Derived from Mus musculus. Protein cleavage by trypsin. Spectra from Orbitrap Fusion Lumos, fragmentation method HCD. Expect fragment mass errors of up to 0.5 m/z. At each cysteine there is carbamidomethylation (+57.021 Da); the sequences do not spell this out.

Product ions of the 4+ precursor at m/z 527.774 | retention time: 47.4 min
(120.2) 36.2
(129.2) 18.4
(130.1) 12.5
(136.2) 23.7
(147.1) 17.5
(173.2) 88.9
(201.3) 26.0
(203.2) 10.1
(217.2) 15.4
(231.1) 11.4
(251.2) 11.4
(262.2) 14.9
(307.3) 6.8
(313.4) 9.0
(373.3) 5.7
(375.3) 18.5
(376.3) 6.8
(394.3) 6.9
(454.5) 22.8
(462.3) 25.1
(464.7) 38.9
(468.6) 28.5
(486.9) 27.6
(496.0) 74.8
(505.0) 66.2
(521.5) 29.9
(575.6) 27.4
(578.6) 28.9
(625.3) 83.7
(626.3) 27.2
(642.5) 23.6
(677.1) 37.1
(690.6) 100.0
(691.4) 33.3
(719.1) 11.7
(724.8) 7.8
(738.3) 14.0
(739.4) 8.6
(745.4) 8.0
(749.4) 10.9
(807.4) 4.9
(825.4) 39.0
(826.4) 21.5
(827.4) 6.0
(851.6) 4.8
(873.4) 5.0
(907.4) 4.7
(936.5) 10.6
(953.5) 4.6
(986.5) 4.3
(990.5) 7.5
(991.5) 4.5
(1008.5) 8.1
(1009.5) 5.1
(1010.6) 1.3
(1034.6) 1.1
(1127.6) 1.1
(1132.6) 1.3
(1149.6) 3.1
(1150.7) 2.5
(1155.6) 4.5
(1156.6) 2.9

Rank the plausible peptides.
{"LHRQVDGTTFQSIYSLDK": "99%"}

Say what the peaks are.
Imm-F = 120.2 | y(1)-H2O = 129.2 | Imm-Y = 136.2 | y(1) = 147.1 | b(2) = 251.2 | y(2) = 262.2 | y(5)++ = 313.4 | y(3) or b(6)++ = 375.3 | b(8)++ = 454.5 | y(4) = 462.3 | b(9)++ = 505.0 | b(10)++ = 578.6 | y(5) = 625.3 | y(5) iso1 = 626.3 | b(11)++ = 642.5 | b(12)-H2O++ = 677.1 | y(6) or y(13)++ = 738.3 | b(6) = 749.4 | y(7)-H2O = 807.4 | y(7) = 825.4 | y(7) iso1 = 826.4 | y(15)++ = 851.6 | b(8) = 907.4 | y(8)-NH3 = 936.5 | y(8) = 953.5 | b(9)-H2O = 990.5 | b(9) = 1008.5 | b(9) iso1 = 1009.5 | b(10) = 1155.6 | b(10) iso1 = 1156.6

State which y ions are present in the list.
y1, y2, y4, y5, y7, y8 and y15.

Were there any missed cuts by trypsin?
The number of missed sites is 1: after R3.

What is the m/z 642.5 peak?
mz=642.5; ion=b(11)++; description=the first 11 residues (LHRQVDGTTFQ), charge 2+

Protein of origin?
Large ribosomal subunit protein mL62 (Mrpl58, Q8R035), residues 30 to 47.